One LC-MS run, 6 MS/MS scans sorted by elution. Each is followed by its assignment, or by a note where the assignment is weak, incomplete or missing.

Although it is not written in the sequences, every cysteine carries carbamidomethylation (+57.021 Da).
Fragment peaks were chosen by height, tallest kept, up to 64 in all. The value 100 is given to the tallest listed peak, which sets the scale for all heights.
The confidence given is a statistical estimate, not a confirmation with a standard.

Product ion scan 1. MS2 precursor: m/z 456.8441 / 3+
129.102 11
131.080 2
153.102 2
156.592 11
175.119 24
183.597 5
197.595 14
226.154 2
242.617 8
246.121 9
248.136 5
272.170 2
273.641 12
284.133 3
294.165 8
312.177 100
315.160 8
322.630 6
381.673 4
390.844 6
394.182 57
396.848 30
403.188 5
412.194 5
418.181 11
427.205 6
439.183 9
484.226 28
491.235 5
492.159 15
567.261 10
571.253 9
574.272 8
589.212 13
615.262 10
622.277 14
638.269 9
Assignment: EGS(+79.97)RPM(+15.99)MGDHR
Chance of being right: 90%
Next best: EGS(+79.97)RPMM(+15.99)GDHR, 10%
Same sequence; the site is what is uncertain.
Monoisotopic mass: 1367.5112 Da | Error: -0.5 ppm | Backbone bonds with an ion: 5 of 10 | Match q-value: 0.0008
Fragment assignments under the best match: 175.119 y1 | 312.177 y2 | 156.592 y2^2+ | 427.205 y3 | 484.226 y4 | 242.617 y4^2+ | 615.262 y5 | 294.165 y2-18 | 571.253 y10-98^2+ | 412.194 b4-98 | 492.159 b4-18 | 589.212 b5-18

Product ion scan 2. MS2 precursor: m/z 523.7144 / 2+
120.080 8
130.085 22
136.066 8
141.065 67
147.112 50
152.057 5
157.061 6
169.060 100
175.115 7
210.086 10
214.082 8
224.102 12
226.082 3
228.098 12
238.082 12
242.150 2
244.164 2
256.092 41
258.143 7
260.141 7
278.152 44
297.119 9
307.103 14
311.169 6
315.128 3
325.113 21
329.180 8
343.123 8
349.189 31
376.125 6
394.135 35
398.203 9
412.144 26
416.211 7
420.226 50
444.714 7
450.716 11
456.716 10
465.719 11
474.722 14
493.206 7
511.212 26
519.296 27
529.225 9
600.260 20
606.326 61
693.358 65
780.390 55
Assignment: (+42.01)-S(+79.97)GSSSVAAMK
Chance of being right: 95%
Monoisotopic mass: 1045.4151 Da | Error: -0.8 ppm | Backbone bonds with an ion: 8 of 9 | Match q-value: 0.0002
Fragment assignments: 147.112 y1 | 278.152 y2 | 349.189 y3 | 420.226 y4 | 519.296 y5 | 606.326 y6 | 693.358 y7 | 780.390 y8 | 130.085 y1-17 | 260.141 y2-18 | 169.060 b2-98 | 256.092 b3-98 | 343.123 b4-98 | 529.225 b6-98 | 600.260 b7-98 | 474.722 precursor-98^2+ | 242.150 int VAA | 258.143 int SVA | 329.180 int SVAA

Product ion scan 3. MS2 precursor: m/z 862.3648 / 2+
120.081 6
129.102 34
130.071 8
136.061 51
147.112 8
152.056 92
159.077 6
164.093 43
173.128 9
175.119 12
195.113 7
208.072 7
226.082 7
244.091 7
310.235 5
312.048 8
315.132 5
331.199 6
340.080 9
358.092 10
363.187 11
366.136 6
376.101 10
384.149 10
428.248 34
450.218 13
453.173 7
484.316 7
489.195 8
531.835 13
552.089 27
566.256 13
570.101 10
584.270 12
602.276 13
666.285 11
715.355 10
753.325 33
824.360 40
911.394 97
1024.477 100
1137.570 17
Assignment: TGSS(+79.97)SSILSASSESSEK
Chance of being right: 40%
Next best: TGS(+79.97)SSSILSASSESSEK, 25%; TGSSS(+79.97)SILSASSESSEK, 20%; TGSSSS(+79.97)ILSASSESSEK, 10%
Same sequence; the site is what is uncertain.
Fragment assignments under the best match: 147.112 y1 | 363.187 y3 | 450.218 y4 | 666.285 y6 | 753.325 y7 | 824.360 y8 | 911.394 y9 | 1024.477 y10 | 1137.570 y11 | 159.077 b2 | 129.102 y1-18 | 315.132 b4-98 | 489.195 b6-98 | 602.276 b7-98 | 715.355 b8-98

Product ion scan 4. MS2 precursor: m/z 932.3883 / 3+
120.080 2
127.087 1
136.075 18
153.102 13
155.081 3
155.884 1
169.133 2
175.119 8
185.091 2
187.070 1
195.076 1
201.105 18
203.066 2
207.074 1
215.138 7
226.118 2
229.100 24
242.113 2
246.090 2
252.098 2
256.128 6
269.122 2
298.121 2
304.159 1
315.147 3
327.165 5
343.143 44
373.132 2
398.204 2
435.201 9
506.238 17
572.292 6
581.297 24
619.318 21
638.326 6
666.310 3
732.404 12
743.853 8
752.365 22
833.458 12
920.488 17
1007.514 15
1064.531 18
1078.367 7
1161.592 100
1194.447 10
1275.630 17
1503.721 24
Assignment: SDS(+79.97)TNSEDNYVPMNPGSSTLLAMER
Chance of being right: 40%
Next best: SDSTNS(+79.97)EDNYVPMNPGSSTLLAMER, 35%; SDST(+79.97)NSEDNYVPMNPGSSTLLAMER, 20%
Same sequence; the site is what is uncertain.
Fragment assignments under the best match: 175.119 y1 | 304.159 y2 | 435.201 y3 | 506.238 y4 | 619.318 y5 | 732.404 y6 | 833.458 y7 | 920.488 y8 | 1007.514 y9 | 1064.531 y10 | 1161.592 y11 | 581.297 y11^2+ | 1275.630 y12 | 638.326 y12^2+ | 1503.721 y14 | 752.365 y14^2+ | 203.066 b2 | 572.292 y11-18^2+ | 743.853 y14-17^2+ | 373.132 b4-98 | 1194.447 b11-98 | 127.087 int PG-28 | 155.081 int PG | 201.105 int PM-28 | 215.138 int TL | 229.100 int PM | 242.113 int PGS | 246.090 int MN | 269.122 int NPG | 343.143 int PMN | 136.075 immonium Y

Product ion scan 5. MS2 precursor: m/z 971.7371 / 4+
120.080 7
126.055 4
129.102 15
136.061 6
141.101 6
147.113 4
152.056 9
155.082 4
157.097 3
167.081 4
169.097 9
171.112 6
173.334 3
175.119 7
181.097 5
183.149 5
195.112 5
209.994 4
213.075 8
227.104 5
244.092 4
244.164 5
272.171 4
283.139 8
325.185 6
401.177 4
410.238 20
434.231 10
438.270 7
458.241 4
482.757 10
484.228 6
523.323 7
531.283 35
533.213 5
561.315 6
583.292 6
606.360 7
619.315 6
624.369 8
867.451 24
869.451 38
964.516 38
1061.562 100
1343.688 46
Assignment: KPSLLYEGFES(+79.97)PTMASVPALQLTPANPPPPEVSNPK
Chance of being right: 25%
Next best: KPS(+79.97)LLYEGFESPTMASVPALQLTPANPPPPEVSNPK, 20%; KPSLLY(+79.97)EGFESPTMASVPALQLTPANPPPPEVSNPK, 5%
Same sequence; the site is what is uncertain.
Fragment assignments under the best match: 147.113 y1 | 244.164 y2 | 867.451 y8 | 434.231 y8^2+ | 964.516 y9 | 482.757 y9^2+ | 1061.562 y10 | 531.283 y10^2+ | 1343.688 y13 | 157.097 b3^2+ | 129.102 y1-18 | 141.101 int PA-28 | 169.097 int PA | 195.112 int PP | 227.104 int PE | 283.139 int PAN | 410.238 int PALQ | 523.323 int PALQL | 624.369 int PALQLT | 120.080 immonium F

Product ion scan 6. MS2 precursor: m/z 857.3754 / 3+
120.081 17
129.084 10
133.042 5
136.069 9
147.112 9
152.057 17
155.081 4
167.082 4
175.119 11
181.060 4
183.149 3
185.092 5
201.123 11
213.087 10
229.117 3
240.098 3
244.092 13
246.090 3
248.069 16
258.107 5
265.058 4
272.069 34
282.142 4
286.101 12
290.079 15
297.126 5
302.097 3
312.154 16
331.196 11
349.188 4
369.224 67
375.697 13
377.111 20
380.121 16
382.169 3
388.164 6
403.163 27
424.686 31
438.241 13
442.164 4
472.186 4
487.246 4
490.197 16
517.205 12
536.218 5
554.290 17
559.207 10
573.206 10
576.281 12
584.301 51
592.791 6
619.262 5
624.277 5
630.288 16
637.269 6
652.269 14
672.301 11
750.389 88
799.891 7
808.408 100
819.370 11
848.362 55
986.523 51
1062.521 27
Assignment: SCELFSIIDVDADQEPSQS(+79.97)PPR
Chance of being right: 90%
Monoisotopic mass: 2569.1044 Da | Error: +0.0 ppm | Backbone bonds with an ion: 8 of 21 | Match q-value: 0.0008
Fragment assignments: 175.119 y1 | 369.224 y3 | 536.218 y4 | 848.362 y7 | 424.686 y7^2+ | 248.069 b2 | 377.111 b3 | 490.197 b4 | 637.269 b5 | 438.241 y4-98 | 750.389 y7-98 | 375.697 y7-98^2+ | 472.186 b4-18 | 619.262 b5-18 | 819.370 b7-18 | 302.097 int DAD | 403.163 int CEL | 120.081 immonium F | 133.042 immonium C(cam)

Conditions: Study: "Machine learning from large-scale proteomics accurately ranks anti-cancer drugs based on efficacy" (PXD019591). Source species: Homo sapiens. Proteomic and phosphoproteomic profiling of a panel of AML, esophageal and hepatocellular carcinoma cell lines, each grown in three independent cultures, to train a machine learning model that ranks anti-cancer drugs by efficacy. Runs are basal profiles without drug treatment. Experimental condition: material: cancer cell line. Digest: trypsin. Acquired on Q Exactive Plus.